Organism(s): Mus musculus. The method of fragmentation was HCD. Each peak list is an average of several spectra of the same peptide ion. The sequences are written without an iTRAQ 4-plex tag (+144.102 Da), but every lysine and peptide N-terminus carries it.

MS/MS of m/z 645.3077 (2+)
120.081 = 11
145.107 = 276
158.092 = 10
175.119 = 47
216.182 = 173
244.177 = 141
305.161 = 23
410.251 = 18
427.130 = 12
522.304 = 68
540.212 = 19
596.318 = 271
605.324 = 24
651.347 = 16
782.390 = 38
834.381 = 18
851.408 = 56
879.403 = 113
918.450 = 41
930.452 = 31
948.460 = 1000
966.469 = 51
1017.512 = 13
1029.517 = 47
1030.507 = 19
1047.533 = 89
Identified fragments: 120.081 immonium F | 145.107 intact tag | 158.092 y1-NH3 | 175.119 y1 | 216.182 a1 | 244.177 b1 | 305.161 y2-NH3 | 410.251 b3-H3PO4 | 522.304 y4 | 596.318 precursor-H3PO4++ | 651.347 y5 | 782.390 y6 | 851.408 y7-H3PO4 | 948.460 y8-H3PO4 | 1017.512 b8-H3PO4
Best match: VPS[Phospho]MESLFR (99%)
Modified residues: phosphorylation on S3; Chemical formula: C51[13C]3H89N13[15N]O18PS; Share of listed intensity explained: 82%; Order not fixed by the main ion series: P2-S3, S6-F8